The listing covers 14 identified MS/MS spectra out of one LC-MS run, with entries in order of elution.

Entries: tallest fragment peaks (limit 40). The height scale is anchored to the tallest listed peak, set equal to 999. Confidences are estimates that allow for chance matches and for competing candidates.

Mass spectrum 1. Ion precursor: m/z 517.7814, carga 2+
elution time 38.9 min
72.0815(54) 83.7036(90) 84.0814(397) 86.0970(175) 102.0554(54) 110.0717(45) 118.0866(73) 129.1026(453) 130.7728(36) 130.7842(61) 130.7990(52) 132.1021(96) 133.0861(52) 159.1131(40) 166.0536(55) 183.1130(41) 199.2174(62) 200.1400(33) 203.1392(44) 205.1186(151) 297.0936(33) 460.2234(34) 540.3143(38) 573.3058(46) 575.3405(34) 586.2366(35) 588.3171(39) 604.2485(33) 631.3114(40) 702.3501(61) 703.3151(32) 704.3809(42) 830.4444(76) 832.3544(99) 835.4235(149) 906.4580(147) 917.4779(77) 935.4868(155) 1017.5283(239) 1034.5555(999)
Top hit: KAMEKLESV
Chance of being right: 0.99
Other candidates: none in contention
Monoisotopic mass: 1033.5478 Da
Bond coverage: 7 of 8
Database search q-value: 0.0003
Taxon: Homo sapiens
Annotated peaks: y1 118.0866, y2 205.1186, y5 575.3405, y6 704.3809, y7 835.4235, y8 906.4580, b2 200.1400, b4 460.2234, b5 588.3171, b7 830.4444, b8 917.4779, b2-NH3 183.1130, prec 1034.5555, imm V 72.0815, imm K-NH3 84.0814, imm L/I 86.0970, imm E 102.0554

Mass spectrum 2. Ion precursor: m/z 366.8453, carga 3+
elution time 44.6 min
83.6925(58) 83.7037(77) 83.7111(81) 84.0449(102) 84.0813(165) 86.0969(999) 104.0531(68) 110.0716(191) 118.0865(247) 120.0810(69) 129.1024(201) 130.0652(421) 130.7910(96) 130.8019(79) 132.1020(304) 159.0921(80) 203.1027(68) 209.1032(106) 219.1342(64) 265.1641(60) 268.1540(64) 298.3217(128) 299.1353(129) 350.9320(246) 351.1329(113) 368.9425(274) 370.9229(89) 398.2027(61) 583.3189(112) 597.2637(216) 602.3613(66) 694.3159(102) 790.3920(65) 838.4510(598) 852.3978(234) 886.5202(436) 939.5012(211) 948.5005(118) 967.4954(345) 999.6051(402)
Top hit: AHHHNPWTV
Chance of being right: 0.99
Other candidates: none in contention
Monoisotopic mass: 1097.5155 Da
Bond coverage: 5 of 8
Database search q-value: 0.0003
Taxon: Homo sapiens
Annotated peaks: y1 118.0865, y2 219.1342, b2 209.1032, b5 597.2637, b5 2+ 299.1353, b6 694.3159, imm H 110.0716, imm W 159.0921

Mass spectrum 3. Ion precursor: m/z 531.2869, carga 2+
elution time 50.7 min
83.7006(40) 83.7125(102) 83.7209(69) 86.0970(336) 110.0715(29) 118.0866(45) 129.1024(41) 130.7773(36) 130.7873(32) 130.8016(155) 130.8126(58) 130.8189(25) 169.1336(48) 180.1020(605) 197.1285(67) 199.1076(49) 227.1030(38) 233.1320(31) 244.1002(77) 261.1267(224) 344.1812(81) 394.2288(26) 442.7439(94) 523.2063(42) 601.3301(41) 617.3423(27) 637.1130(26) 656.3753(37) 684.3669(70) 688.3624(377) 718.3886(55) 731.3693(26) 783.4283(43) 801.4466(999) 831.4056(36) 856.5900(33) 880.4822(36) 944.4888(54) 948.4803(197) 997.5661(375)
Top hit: LM[Oxidation]ISRTPEV
Chance of being right: 0.99
Other candidates: none in contention
Monoisotopic mass: 1060.5587 Da
Bond coverage: 7 of 8
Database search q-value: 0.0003
Annotated peaks: y1 118.0866, y3 344.1812, y5 601.3301, y6 688.3624, y7 801.4466, y8 948.4803, b2 261.1267, b5 617.3423, b6 718.3886, b8 944.4888, y7-H2O 783.4283, b2-CH4SO 197.1285, b8-CH4SO 880.4822, a2 233.1320, int. TP 199.1076, int. PE 227.1030, imm L/I 86.0970

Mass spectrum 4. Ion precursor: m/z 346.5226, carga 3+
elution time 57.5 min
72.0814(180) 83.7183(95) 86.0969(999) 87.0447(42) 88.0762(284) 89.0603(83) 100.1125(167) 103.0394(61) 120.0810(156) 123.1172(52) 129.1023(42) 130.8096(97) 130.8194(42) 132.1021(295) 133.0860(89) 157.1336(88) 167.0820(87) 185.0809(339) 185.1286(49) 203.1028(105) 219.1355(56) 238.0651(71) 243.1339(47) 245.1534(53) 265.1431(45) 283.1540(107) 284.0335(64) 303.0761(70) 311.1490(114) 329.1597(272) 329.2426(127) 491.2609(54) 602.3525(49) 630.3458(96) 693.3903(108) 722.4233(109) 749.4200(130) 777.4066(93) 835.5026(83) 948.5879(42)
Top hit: KHHGAVFEL
Chance of being right: 0.90
Other candidates: none in contention
Monoisotopic mass: 1036.5454 Da
Bond coverage: 3 of 8
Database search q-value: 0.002
Taxon: Homo sapiens
Annotated peaks: y1 132.1021, b6 630.3458, b7 777.4066, y2-H2O 243.1339, a6 602.3525, a7 749.4200, imm V 72.0814, imm L/I 86.0969, imm F 120.0810

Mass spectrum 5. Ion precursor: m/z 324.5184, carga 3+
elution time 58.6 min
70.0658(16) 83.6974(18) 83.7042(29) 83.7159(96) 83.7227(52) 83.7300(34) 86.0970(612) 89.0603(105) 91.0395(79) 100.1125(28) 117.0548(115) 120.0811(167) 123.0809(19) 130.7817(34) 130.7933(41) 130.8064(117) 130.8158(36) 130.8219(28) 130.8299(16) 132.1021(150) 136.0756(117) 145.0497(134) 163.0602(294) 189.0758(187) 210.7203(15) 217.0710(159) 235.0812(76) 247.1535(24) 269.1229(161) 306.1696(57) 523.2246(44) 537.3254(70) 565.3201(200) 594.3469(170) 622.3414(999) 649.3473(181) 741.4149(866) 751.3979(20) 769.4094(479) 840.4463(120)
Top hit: TRIGHGFAL
Chance of being right: 0.98
Other candidates: none in contention
Monoisotopic mass: 970.5348 Da
Bond coverage: 4 of 8
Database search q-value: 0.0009
Taxon: Homo sapiens
Annotated peaks: y1 132.1021, b5 565.3201, b6 622.3414, b7 769.4094, b8 840.4463, b7-H2O 751.3979, a5 537.3254, a6 594.3469, a7 741.4149, imm L/I 86.0970, imm F 120.0811

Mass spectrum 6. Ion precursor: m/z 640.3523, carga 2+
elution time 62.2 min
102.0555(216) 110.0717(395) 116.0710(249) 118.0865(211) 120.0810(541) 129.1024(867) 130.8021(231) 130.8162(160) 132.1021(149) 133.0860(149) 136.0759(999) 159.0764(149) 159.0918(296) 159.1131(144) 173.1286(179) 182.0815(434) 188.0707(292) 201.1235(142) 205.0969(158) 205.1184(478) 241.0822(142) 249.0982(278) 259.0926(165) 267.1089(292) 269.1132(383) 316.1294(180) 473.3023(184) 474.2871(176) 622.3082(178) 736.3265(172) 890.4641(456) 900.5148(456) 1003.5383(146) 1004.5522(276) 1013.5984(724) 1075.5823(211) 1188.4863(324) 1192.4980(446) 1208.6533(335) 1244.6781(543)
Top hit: EHLEVLREAAL
Chance of being right: 0.90
Other candidates: none in contention
Monoisotopic mass: 1278.6932 Da
Bond coverage: 3 of 10
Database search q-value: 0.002
Taxon: Homo sapiens
Annotated peaks: y1 132.1021, y8 900.5148, y9 1013.5984, b2 267.1089, b2-H2O 249.0982, a1 102.0555, imm H 110.0717

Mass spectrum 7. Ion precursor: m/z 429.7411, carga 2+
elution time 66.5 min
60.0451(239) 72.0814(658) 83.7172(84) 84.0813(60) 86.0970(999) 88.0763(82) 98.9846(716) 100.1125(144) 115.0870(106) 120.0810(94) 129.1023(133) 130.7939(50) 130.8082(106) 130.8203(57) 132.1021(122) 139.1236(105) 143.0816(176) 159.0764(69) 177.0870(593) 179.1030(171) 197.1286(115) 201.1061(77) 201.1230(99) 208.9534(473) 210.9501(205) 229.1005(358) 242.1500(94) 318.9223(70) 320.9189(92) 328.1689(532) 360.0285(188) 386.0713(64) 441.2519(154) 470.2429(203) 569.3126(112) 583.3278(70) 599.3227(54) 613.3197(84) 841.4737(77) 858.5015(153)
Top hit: AAVPMVLSA
Chance of being right: 0.99
Other candidates: none in contention
Monoisotopic mass: 857.4681 Da
Bond coverage: 5 of 8
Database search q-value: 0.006
Taxon: Homo sapiens
Annotated peaks: y2 177.0870, b2 143.0816, b3 242.1500, b5 470.2429, b6 569.3126, y2-H2O 159.0764, y6-H2O 599.3227, a2 115.0870, int. VPM 328.1689, int. PMVL 441.2519, imm S 60.0451, imm V 72.0814, imm L/I 86.0970

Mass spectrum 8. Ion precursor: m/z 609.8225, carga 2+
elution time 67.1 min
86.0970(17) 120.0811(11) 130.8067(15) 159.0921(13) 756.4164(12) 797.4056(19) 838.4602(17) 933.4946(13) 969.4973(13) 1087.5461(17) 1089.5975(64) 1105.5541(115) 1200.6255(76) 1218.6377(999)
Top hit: ERFRPQWSL
Chance of being right: 0.90
Other candidates: none in contention
Monoisotopic mass: 1217.6305 Da
Bond coverage: 3 of 8
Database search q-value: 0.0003
Taxon: Homo sapiens
Annotated peaks: y7 933.4946, y8 1089.5975, b8 1087.5461, b6-NH3 797.4056, prec 1218.6377, imm L/I 86.0970, imm F 120.0811, imm W 159.0921

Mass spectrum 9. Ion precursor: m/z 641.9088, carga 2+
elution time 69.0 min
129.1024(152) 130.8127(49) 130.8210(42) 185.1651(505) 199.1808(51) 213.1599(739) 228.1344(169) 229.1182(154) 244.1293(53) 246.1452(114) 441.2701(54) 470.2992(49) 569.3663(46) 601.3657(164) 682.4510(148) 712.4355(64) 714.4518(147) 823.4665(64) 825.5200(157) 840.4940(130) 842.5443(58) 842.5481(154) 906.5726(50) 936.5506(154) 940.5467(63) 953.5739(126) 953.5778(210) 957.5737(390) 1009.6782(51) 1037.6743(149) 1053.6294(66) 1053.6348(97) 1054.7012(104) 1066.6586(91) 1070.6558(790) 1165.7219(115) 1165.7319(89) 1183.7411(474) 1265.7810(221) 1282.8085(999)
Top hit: VLLDKIKNLQV
Chance of being right: 0.99
Other candidates: none in contention
Monoisotopic mass: 1281.8020 Da
Bond coverage: 8 of 10
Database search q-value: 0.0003
Taxon: Homo sapiens
Annotated peaks: y2 246.1452, y5 601.3657, y6 714.4518, y7 842.5443, y8 957.5737, y9 1070.6558, y10 1183.7411, b2 213.1599, b4 441.2701, b5 569.3663, b6 682.4510, b9 1037.6743, b10 1165.7319, y2-H2O 228.1344, y2-NH3 229.1182, y7-NH3 825.5200, y8-NH3 940.5467, y9-NH3 1053.6294, b8-H2O 906.5726, a2 185.1651, a9 1009.6782, prec 1282.8085, int. DK 244.1293, int. LLDK 470.2992

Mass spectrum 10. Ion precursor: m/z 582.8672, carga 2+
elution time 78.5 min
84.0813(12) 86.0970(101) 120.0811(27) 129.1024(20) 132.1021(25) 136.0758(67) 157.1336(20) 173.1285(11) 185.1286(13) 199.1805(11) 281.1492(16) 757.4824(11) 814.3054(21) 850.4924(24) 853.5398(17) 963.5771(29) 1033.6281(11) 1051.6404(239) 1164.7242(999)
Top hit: ALIFRRIYL
Chance of being right: 0.90
Other candidates: none in contention
Monoisotopic mass: 1163.7179 Da
Bond coverage: 3 of 8
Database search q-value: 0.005
Taxon: Homo sapiens
Annotated peaks: y1 132.1021, b2 185.1286, b6 757.4824, b8 1033.6281, y6-NH3 850.4924, y7-NH3 963.5771, b7-NH3 853.5398, a2 157.1336, prec 1164.7242, imm L/I 86.0970, imm F 120.0811, imm Y 136.0758

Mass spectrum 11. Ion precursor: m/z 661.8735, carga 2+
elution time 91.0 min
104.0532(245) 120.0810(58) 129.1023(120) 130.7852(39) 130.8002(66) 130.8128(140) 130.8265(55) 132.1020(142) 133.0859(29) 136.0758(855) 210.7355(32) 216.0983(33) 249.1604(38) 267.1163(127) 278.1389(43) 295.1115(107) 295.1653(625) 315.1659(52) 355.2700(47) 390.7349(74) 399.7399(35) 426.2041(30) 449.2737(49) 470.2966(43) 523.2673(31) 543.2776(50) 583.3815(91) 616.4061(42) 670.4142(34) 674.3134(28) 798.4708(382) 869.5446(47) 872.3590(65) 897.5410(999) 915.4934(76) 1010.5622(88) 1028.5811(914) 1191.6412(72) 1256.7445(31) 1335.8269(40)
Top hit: KLIDLSQVMYL
Chance of being right: 0.99
Other candidates: none in contention
Monoisotopic mass: 1321.7316 Da
Bond coverage: 8 of 10
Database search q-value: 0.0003
Taxon: Homo sapiens
Annotated peaks: y1 132.1020, y2 295.1653, y3 426.2041, b3 355.2700, b4 470.2966, b5 583.3815, b6 670.4142, b7 798.4708, b7 2+ 399.7399, b8 897.5410, b8 2+ 449.2737, b9 1028.5811, b10 1191.6412, b7-H2O 2+ 390.7349, b9-H2O 1010.5622, a8 869.5446, int. SQ 216.0983, int. MY-CO 267.1163, int. MY 295.1115, int. SQV 315.1659, imm M 104.0532, imm Y 136.0758

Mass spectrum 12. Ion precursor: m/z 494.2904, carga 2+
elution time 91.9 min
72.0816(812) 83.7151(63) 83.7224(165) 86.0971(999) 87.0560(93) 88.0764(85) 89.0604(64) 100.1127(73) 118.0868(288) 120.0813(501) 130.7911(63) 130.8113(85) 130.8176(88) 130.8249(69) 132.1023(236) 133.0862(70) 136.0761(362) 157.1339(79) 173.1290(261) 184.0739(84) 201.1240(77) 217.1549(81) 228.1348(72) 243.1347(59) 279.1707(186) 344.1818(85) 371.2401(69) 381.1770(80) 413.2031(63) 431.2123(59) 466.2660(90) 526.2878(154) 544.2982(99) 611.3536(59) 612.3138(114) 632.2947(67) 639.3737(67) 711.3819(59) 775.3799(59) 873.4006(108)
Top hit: SLTELLNVV
Chance of being right: 0.99
Other candidates: none in contention
Monoisotopic mass: 986.5648 Da
Bond coverage: 5 of 8
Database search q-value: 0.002
Taxon: Homo sapiens
Annotated peaks: y1 118.0868, y2 217.1549, b2 201.1240, b4 431.2123, b5 544.2982, b4-H2O 413.2031, b5-H2O 526.2878, b6-H2O 639.3737, a2 173.1290, int. LN 228.1348, int. EL 243.1347, int. LTE 344.1818, imm V 72.0816, imm L/I 86.0971, imm N 87.0560

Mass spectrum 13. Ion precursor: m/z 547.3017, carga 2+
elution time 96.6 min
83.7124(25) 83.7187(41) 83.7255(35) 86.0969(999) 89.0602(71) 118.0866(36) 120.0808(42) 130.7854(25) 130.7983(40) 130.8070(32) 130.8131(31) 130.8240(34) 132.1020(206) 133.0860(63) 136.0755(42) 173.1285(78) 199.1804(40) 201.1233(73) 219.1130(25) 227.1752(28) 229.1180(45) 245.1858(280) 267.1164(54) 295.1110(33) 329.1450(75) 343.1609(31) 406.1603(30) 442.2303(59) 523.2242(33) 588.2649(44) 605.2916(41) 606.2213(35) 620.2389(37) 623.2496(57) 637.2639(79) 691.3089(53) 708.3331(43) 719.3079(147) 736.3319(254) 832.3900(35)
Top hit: YMIDNVILL
Chance of being right: 0.99
Other candidates: none in contention
Monoisotopic mass: 1092.5889 Da
Bond coverage: 6 of 8
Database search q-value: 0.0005
Annotated peaks: y1 132.1020, y2 245.1858, b2 295.1110, b4 523.2242, b5 637.2639, b6 736.3319, y2-H2O 227.1752, b5-NH3 620.2389, b6-NH3 719.3079, b7-NH3 832.3900, a2 267.1164, a6 708.3331, int. ID-CO 201.1233, int. ID 229.1180, int. DNV 329.1450, int. IDN 343.1609, int. IDNV 442.2303, imm L/I 86.0969, imm Y 136.0755

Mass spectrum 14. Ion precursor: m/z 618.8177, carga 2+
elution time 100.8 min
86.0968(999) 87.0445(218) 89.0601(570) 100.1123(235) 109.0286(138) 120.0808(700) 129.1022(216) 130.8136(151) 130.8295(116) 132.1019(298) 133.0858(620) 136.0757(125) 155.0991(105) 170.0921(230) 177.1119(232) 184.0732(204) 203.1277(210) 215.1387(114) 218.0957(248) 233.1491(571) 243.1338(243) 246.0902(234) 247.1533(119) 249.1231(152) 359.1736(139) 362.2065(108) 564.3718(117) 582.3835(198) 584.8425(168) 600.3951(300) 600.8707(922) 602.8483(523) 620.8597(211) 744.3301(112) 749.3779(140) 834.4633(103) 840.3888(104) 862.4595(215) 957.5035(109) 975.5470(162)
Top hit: NMLDVNGLFTL
Chance of being right: 0.99
Other candidates: none in contention
Monoisotopic mass: 1235.6220 Da
Bond coverage: 5 of 10
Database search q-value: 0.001
Taxon: Homo sapiens
Annotated peaks: y1 132.1019, y2 233.1491, b2 246.0902, b3 359.1736, b7 744.3301, y2-H2O 215.1387, y3-H2O 362.2065, b8-NH3 840.3888, a2 218.0957, imm L/I 86.0968, imm F 120.0808

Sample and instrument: Sample organism: Homo sapiens. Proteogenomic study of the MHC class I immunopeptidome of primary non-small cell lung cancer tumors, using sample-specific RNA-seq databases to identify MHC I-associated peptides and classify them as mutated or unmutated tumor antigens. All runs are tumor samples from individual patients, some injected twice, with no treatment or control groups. Recorded for this sample: material: lung tumor tissue; clinical group: non-small cell lung carcinoma; extract: MHC class I immunoprecipitation (W6/32), eluted peptides. Was there a digestion step? No, the peptides were measured without protease treatment. The experiment used orbitrap as its mass spectrometer.